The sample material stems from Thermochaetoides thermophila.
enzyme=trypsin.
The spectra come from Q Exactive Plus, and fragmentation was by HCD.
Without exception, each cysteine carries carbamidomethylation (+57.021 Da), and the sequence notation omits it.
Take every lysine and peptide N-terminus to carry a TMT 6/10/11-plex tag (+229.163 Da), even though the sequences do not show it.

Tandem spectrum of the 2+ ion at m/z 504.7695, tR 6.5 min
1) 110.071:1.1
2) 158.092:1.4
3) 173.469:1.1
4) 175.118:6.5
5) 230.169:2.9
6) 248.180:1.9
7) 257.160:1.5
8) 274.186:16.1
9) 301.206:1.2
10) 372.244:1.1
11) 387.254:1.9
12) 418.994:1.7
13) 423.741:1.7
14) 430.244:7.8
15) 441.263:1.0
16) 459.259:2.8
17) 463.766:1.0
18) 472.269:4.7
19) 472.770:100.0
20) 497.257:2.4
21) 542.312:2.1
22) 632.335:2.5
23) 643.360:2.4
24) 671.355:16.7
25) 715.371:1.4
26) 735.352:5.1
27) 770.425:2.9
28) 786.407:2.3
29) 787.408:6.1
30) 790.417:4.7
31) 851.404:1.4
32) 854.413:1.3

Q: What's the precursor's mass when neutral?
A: Neutral mass = 2 × (m/z − 1.00728) = 1007.524 Da.

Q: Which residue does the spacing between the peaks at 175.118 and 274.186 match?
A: Gap: 99.068 | Match: valine (V) | Residue mass: 99.068

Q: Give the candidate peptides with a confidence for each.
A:
- M(ox)ASAEVR, probability 98%

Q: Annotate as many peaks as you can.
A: 158.092 y1-17 | 175.118 y1 | 230.169 cleaved tag | 257.160 y2-17 | 274.186 y2 | 472.770 prec-64^2 | 542.312 b4-64 | 632.335 y6 | 671.355 b5-64 | 735.352 b5 | 770.425 b6-64

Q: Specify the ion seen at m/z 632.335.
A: At m/z 632.335 the ion is y6, which denotes the last 6 residues (ASAEVR), charge 1+.

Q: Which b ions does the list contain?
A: b5.

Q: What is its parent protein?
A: Putative GTPase-activating protein (CTHT_0014700, G0S1T0, Chaetomium thermophilum), residues 1 to 7.